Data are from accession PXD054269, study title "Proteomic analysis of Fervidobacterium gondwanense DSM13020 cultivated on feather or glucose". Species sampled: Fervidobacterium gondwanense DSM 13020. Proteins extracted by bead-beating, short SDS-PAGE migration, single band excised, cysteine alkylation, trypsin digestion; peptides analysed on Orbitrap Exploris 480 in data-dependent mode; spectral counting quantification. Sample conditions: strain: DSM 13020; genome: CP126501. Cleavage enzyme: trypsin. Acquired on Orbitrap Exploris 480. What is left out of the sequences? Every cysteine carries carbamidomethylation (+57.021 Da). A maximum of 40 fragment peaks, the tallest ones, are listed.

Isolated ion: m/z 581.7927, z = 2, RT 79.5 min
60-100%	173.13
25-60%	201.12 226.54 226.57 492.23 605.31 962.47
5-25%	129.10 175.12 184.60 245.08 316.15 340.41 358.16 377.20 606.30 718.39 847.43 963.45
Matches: {"SLDELIDMAR": "high, 99%"}
Theoretical neutral mass: 1161.5700 Da | Matched intensity: 66% | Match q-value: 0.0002 | Source protein: Peptide/nickel transport system substrate-binding protein (SAMN02745226_00292, A0A1M7RX60) | Organism: Fervidobacterium gondwanense | Neutral mass: 1161.571 Da | Order not fixed by the main ion series: S1-L2, M8-A9
Labelled peaks: {"y1": 175.12, "y3": 377.20, "y4": 492.23, "y5": 605.31, "y6": 718.39, "y7": 847.43, "y8": 962.47, "b2": 201.12, "b3": 316.15, "a2": 173.13, "internal DE": 245.08}